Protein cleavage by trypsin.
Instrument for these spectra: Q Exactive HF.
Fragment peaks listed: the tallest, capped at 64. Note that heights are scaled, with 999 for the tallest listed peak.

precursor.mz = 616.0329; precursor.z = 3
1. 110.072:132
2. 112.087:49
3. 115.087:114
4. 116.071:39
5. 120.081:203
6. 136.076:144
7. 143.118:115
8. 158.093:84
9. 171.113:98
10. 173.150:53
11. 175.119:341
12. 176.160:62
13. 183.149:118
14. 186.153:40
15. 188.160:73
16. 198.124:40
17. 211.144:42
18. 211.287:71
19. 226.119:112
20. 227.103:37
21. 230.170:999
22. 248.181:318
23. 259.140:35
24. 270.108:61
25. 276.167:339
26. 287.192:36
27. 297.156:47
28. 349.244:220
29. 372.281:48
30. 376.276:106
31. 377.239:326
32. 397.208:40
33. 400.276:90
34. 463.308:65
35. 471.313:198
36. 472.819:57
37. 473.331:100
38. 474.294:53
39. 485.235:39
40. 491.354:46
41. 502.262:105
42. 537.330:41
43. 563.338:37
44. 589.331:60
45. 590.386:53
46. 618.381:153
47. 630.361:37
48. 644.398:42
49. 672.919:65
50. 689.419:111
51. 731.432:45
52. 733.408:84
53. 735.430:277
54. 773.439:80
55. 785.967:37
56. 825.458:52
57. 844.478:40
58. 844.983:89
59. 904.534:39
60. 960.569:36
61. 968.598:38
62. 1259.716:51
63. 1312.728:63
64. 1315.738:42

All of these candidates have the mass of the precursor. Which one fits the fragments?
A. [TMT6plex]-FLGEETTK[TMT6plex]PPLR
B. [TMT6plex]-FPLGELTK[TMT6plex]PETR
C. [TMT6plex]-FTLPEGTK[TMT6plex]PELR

Best fit: B
Match counts for b and y ions: 4 for A, 14 for B and 3 for C.

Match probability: 99%
Matched peaks: 230.170 whole tag | 175.119 y1 | 276.167 y2 | 377.239 b1 | 735.430 y11(2+) | 349.244 a1 | 120.081 imm. F | 502.262 y4 | 158.093 y1-NH3 | 773.439 b5 | 672.919 b8(2+) | 474.294 b2 | 1259.716 y9 | 112.087 imm. R-NH3 | 644.398 b4 | 537.330 y7(2+) | 397.208 int(PLGE) | 485.235 y4-NH3 | 785.967 b10(2+) | 630.361 y9(2+) | 960.569 y6 | 259.140 y2-NH3